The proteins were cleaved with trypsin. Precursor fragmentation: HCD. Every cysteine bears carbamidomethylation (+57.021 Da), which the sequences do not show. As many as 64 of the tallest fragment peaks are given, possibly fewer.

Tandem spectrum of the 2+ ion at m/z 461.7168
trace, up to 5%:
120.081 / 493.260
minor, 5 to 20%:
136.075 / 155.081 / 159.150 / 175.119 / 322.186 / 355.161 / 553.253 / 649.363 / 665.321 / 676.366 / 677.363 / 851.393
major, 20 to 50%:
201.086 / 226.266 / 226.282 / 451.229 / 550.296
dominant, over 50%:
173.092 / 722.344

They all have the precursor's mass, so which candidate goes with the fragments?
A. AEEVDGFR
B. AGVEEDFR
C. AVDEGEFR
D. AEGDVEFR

D

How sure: 0.99
Peaks accounted for: y1 = 175.119 | y2 = 322.186 | y3 = 451.229 | y4 = 550.296 | y5 = 665.321 | y6 = 722.344 | y7 = 851.393 | b2 = 201.086 | a2 = 173.092 | imm F = 120.081